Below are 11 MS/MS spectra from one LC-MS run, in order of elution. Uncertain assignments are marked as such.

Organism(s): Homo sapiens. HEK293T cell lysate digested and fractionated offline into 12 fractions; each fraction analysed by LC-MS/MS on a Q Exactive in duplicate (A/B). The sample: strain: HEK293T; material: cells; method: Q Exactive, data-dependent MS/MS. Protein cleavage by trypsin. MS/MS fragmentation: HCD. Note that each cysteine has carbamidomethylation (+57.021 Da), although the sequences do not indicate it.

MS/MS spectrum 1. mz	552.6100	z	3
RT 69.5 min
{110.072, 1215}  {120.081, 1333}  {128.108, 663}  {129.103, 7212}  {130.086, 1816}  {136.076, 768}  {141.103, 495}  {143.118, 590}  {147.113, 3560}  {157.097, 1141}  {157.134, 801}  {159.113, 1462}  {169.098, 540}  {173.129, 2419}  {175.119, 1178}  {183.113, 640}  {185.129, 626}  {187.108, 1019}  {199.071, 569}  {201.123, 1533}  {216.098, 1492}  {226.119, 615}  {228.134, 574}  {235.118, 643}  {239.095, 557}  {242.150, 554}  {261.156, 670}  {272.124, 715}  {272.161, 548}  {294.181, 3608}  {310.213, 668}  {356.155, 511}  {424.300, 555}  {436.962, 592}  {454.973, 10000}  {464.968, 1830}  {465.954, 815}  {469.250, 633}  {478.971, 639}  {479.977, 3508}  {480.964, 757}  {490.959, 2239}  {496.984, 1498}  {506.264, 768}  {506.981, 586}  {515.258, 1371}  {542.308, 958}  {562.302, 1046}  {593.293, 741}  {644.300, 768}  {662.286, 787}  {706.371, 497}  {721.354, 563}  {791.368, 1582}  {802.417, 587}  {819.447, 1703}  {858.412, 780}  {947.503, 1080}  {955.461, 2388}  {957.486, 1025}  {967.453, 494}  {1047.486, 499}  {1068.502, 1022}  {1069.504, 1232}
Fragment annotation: immonium H = 110.072, immonium F = 120.081, y(1)-H2O = 129.103, y(1)-NH3 = 130.086, y(1) = 147.113, a(2) = 159.113, b(2)-H2O = 169.098, b(2) = 187.108, SAL internal = 272.161, y(2) = 294.181, y(4) = 506.264, y(5) = 593.293, PHQSPD internal = 662.286, y(6) = 721.354, y(7) = 858.412, y(8) = 955.461, y(9) = 1069.504
Hits:
1) VSQSALNPHQSPDFK selected as M+1, more likely than not
2) VSQ[+0.9840]SALNPHQSPDFK, less likely
The extra dalton could be deamidation or an isotope peak.

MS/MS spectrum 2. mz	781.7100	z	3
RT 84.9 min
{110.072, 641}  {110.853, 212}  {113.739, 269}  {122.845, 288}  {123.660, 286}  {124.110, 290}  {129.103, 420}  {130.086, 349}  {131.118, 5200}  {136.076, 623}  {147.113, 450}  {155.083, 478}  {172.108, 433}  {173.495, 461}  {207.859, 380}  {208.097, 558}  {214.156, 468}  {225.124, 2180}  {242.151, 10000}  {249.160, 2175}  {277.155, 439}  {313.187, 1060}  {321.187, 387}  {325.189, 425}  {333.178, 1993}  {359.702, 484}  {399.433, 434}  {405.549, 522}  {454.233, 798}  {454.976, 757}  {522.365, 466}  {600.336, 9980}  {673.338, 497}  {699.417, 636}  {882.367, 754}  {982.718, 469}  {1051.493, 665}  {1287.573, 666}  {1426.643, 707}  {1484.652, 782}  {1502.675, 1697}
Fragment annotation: immonium H = 110.072, y(1)-H2O = 129.103, y(1)-NH3 = 130.086, y(1) = 147.113, PG internal = 155.083, a(2) = 214.156, b(2)-NH3 = 225.124, b(2) = 242.151, b(3) = 313.187, PGLG internal = 325.189, y(3) = 333.178, PGLGE internal = 454.233, y(6) = 600.336, y(20)(2+) = 1051.493
Hits:
1) LQASTSTEVSHQQCSVPGLGEK, highly likely

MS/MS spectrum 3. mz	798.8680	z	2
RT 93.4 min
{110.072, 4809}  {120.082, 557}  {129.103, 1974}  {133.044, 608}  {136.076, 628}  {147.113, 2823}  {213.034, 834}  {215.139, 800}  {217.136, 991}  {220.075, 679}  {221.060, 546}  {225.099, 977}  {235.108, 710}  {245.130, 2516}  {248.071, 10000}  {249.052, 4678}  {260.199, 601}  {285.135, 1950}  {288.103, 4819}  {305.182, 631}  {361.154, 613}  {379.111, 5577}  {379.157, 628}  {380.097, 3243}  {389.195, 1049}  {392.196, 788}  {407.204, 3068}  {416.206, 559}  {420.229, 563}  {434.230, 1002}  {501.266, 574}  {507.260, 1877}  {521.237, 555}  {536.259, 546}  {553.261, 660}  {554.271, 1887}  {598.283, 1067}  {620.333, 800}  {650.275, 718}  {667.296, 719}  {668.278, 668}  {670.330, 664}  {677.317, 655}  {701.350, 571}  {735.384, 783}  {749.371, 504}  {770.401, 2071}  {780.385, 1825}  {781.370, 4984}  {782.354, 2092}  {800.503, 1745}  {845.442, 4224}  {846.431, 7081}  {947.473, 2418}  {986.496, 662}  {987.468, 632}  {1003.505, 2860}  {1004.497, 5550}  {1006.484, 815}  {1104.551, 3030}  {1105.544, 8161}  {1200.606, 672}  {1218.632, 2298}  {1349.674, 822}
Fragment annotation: y(1)-H2O = 129.103, immonium C(cam) = 133.044, y(1) = 147.113, LT internal = 215.139, a(2) = 220.075, b(2) = 248.071, y(3) = 305.182, b(3) = 379.111, y(4)-H2O = 416.206, y(4) = 434.230, y(6) = 620.333, b(6) = 650.275, y(7) = 749.371, y(8) = 846.431, y(9) = 947.473, y(10)-H2O = 986.496, y(10)-NH3 = 987.468, y(10) = 1004.497, y(11) = 1105.544, y(12)-H2O = 1200.606, y(12) = 1218.632, y(13) = 1349.674
Hits:
1) SCMLTGTPESVQ[+0.9840]SAK, almost certain

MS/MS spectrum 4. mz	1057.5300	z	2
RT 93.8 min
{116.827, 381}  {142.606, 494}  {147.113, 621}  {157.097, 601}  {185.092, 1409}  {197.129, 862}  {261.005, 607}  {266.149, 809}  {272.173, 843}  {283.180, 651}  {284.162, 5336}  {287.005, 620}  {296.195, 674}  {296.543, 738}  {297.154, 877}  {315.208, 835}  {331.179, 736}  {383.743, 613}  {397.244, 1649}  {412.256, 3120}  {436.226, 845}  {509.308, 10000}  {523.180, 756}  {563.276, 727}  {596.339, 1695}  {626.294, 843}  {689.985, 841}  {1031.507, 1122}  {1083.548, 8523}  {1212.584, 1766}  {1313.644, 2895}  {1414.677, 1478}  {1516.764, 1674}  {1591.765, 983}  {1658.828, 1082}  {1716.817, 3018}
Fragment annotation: y(1) = 147.113, a(2) = 157.097, b(2) = 185.092, PV internal = 197.129, b(3)-H2O = 266.149, b(3) = 284.162, y(3) = 315.208, b(4) = 397.244, y(4) = 412.256, y(5) = 509.308, y(6) = 596.339, y(11) = 1083.548, y(12) = 1212.584, y(13) = 1313.644, y(14) = 1414.677, y(17) = 1716.817
Hits:
1) SPVLSNTTTEPASTMSPPPAK selected as M+1, highly likely

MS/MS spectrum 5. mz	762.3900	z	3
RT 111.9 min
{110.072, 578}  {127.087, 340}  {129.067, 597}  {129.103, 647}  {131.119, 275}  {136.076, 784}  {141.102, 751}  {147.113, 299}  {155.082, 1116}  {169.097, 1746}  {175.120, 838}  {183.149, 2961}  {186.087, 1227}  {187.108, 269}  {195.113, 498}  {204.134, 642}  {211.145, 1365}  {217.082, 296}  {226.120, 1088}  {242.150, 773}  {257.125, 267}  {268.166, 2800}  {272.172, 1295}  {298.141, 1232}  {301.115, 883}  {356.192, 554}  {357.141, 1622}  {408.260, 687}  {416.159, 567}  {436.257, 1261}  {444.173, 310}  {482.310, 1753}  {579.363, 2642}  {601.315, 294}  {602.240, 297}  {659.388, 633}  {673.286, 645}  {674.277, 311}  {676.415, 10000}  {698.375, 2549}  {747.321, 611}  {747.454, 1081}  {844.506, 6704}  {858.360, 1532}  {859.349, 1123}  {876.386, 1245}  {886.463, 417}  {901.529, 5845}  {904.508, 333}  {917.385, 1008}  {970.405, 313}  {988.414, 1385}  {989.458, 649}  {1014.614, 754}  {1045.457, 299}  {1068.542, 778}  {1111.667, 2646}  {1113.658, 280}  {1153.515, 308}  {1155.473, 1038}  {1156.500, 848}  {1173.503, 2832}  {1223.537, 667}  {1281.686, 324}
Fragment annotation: GP-CO internal = 127.087, AG internal = 129.067, GP internal = 155.082, b(2)-H2O = 169.097, y(1) = 175.120, PL-CO internal = 183.149, GQ internal = 186.087, b(2) = 187.108, PP internal = 195.113, PL internal = 211.145, SE internal = 217.082, QP internal = 226.120, AGQ internal = 257.125, PLG internal = 268.166, b(3)-H2O = 298.141, PSGD internal = 357.141, PLGPA internal = 436.257, PSGDS internal = 444.173, y(4) = 482.310, y(5) = 579.363, y(6)-NH3 = 659.388, y(6) = 676.415, y(7) = 747.454, y(8) = 844.506, y(9) = 901.529, b(10) = 917.385, y(10) = 1014.614, y(11) = 1111.667, b(13) = 1173.503
Hits:
1) VSEPSGDSSAAGQPLGPAPPPPIR selected as M+1, highly likely

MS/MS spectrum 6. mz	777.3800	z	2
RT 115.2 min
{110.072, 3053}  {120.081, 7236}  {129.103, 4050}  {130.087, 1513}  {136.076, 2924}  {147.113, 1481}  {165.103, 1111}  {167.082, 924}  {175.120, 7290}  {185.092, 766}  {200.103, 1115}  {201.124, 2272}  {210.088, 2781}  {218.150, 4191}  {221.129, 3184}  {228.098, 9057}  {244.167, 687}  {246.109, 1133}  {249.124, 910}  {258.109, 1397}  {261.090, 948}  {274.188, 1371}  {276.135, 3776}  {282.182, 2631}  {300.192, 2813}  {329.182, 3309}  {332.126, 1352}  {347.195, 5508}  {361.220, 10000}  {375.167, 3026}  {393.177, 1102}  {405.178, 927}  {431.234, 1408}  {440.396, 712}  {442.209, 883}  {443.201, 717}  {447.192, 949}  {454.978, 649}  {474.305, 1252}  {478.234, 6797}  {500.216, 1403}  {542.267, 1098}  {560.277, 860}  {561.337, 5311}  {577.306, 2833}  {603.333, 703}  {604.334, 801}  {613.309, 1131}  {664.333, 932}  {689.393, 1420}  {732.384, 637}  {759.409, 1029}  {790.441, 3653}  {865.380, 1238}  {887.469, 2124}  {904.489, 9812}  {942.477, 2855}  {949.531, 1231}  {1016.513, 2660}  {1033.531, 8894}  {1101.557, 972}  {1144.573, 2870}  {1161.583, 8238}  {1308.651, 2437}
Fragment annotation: immonium F = 120.081, y(1) = 175.120, SI internal = 201.124, TF-CO internal = 221.129, b(2)-H2O = 228.098, b(2) = 246.109, TF internal = 249.124, QE internal = 258.109, y(2) = 274.188, FQ internal = 276.135, ISV-H2O internal = 282.182, ISV internal = 300.192, QSI internal = 329.182, y(3) = 361.220, b(3)-H2O = 375.167, b(3) = 393.177, FQE internal = 405.178, y(4) = 474.305, y(5) = 561.337, y(6) = 689.393, y(7) = 790.441, b(7) = 865.380, y(8)-NH3 = 887.469, y(8) = 904.489, y(9)-NH3 = 1016.513, y(9) = 1033.531, y(10)-NH3 = 1144.573, y(10) = 1161.583, y(11) = 1308.651
Hits:
1) [+43.0058]-TTFQENTQSISVR, almost certain

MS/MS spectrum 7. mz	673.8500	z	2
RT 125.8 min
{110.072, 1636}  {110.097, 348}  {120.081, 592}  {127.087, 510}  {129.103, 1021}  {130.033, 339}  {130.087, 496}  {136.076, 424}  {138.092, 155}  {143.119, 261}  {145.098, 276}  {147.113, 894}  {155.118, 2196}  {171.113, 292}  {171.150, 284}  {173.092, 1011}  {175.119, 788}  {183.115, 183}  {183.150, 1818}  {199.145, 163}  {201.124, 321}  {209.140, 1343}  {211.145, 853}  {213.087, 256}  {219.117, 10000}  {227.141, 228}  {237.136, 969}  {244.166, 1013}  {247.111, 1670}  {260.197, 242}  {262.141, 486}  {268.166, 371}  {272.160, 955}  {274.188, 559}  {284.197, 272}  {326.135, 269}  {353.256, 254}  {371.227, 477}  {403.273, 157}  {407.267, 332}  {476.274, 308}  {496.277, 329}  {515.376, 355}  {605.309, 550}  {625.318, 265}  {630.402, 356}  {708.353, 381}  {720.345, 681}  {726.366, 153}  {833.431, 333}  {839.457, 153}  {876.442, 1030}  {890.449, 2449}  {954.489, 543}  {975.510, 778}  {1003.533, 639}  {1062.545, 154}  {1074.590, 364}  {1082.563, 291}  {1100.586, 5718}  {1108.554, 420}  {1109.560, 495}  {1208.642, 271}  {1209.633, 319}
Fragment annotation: y(1)-H2O = 129.103, y(1)-NH3 = 130.087, LG-CO internal = 143.119, y(1) = 147.113, LG internal = 171.113, b(2)-CH4SO = 183.115, PL-CO internal = 183.150, PL internal = 211.145, a(2) = 219.117, b(2) = 247.111, y(2) = 262.141, PLG internal = 268.166, LGI internal = 284.197, y(4) = 476.274, PLGID internal = 496.277, y(5) = 605.309, PLGIDE internal = 625.318, y(6) = 720.345, y(7) = 833.431, y(8) = 890.449, y(9) = 1003.533, y(10)-H2O = 1082.563, y(10) = 1100.586
Hits:
1) M[+15.9949]VPLGIDETIDK, almost certain

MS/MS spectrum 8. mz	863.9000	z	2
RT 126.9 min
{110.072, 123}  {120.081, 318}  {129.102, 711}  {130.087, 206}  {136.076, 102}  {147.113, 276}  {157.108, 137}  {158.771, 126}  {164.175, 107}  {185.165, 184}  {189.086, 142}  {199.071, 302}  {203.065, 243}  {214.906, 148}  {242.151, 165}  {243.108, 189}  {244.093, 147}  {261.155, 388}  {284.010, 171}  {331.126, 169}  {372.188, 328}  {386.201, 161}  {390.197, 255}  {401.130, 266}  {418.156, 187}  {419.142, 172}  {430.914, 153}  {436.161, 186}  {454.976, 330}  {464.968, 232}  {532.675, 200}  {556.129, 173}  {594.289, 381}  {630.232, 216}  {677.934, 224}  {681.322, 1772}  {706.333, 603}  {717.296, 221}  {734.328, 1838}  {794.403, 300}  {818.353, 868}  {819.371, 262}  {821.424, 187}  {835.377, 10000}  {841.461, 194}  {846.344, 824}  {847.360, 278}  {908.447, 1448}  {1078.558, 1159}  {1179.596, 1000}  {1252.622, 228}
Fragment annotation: immonium F = 120.081, y(1)-H2O = 129.102, y(1)-NH3 = 130.087, y(1) = 147.113, a(2) = 189.086, b(2)-H2O = 199.071, y(2) = 261.155, SDQ internal = 331.126, y(3)-H2O = 372.188, TGIN internal = 386.201, y(3) = 390.197, b(4)-H2O = 401.130, SSDQ internal = 418.156, b(4) = 419.142, y(5) = 594.289, b(6)-H2O = 630.232, y(6) = 681.322, y(7) = 794.403, b(8) = 818.353, y(8) = 908.447, y(10) = 1078.558, y(11) = 1179.596
Hits:
1) ESSDQTGINISGFENK selected as M+1, highly likely

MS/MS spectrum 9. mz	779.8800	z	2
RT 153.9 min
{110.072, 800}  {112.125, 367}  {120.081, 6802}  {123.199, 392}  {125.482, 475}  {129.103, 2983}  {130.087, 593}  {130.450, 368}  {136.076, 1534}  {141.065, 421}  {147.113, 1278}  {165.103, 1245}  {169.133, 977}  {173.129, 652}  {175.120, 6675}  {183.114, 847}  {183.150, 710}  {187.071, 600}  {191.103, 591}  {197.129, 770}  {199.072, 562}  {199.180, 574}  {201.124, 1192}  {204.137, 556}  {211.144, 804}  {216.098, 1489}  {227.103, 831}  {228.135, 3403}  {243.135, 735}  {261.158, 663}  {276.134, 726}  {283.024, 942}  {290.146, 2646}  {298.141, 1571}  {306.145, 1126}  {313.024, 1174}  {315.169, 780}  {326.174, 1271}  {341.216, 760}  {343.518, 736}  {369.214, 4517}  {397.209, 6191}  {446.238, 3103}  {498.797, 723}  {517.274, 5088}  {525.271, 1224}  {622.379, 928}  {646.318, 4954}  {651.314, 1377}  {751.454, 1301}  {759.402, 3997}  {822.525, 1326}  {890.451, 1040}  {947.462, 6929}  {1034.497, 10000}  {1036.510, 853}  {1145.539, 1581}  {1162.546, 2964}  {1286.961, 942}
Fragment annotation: y(1) = 175.120, b(2) = 199.072, QS internal = 216.098, VQ internal = 228.135, LE internal = 243.135, y(2) = 290.146, b(3) = 298.141, VQS internal = 315.169, a(4) = 369.214, b(4) = 397.209, y(4) = 446.238, y(5) = 517.274, b(5) = 525.271, y(6) = 646.318, b(7)-H2O = 651.314, y(7) = 759.402, y(8) = 890.451, y(9) = 947.462, y(10) = 1034.497, y(11)-NH3 = 1145.539, y(11) = 1162.546
Hits:
1) [-17.0265]-QSVVQSGMLEAGVDR, almost certain

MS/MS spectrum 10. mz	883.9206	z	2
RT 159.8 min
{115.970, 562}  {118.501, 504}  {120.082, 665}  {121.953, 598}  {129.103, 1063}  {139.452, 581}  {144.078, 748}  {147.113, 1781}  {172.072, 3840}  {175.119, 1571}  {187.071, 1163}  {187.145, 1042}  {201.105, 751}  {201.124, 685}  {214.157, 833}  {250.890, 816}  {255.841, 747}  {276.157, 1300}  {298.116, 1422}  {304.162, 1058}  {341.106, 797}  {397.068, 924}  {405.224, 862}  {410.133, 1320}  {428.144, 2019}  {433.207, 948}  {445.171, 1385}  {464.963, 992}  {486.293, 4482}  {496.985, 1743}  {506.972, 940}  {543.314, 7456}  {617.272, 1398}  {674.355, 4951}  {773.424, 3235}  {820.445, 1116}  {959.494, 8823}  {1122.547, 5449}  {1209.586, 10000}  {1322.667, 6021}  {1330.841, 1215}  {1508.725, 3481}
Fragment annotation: y(1)-H2O = 129.103, a(2) = 144.078, y(1) = 147.113, b(2) = 172.072, GE internal = 187.071, LS internal = 201.124, y(2) = 276.157, b(4)-H2O = 298.116, b(5)-NH3 = 428.144, b(5) = 445.171, y(4) = 486.293, y(5) = 543.314, y(6) = 674.355, y(7) = 773.424, y(9) = 959.494, y(10) = 1122.547, y(11) = 1209.586, y(12) = 1322.667, y(14) = 1508.725
Hits:
1) NGSGELSYGEVMGPLEK, almost certain

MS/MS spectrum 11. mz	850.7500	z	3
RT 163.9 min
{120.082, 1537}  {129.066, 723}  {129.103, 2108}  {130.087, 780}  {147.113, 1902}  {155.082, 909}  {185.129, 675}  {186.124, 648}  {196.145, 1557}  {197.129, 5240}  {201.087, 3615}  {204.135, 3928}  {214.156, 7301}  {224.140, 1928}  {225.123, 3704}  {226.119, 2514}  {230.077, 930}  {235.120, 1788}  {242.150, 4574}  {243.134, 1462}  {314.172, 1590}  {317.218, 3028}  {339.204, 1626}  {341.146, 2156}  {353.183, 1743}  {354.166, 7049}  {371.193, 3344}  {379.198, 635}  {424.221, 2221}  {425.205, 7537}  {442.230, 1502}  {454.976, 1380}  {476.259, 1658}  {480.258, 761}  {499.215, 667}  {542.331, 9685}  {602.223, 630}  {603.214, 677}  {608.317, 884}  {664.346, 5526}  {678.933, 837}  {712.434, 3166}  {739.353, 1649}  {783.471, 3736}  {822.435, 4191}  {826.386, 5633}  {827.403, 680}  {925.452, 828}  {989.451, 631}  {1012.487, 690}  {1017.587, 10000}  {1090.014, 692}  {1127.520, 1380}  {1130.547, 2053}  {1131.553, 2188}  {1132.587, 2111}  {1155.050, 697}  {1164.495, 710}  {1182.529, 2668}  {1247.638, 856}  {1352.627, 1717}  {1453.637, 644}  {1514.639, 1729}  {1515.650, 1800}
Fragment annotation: immonium F = 120.082, AG internal = 129.066, y(1)-H2O = 129.103, y(1)-NH3 = 130.087, y(1) = 147.113, AL internal = 185.129, y(2)-H2O = 186.124, EA internal = 201.087, y(2) = 204.135, a(2) = 214.156, b(2)-H2O = 224.140, b(2)-NH3 = 225.123, PQ internal = 226.119, ND internal = 230.077, PH internal = 235.120, b(2) = 242.150, LE internal = 243.134, LEA internal = 314.172, y(3) = 317.218, LPQ internal = 339.204, b(3)-H2O = 353.183, b(3)-NH3 = 354.166, b(3) = 371.193, b(4)-H2O = 424.221, b(4)-NH3 = 425.205, b(4) = 442.230, PHAGL internal = 476.259, y(5) = 542.331, y(7) = 712.434, y(8) = 783.471, y(18)-NH3(2+) = 989.451, y(10) = 1017.587, y(12) = 1247.638, b(13)-H2O = 1514.639, b(13)-H2O iso1 = 1515.650
Hits:
1) QLEALENDNFQDDPHAGLPQLGK selected as M+1, highly likely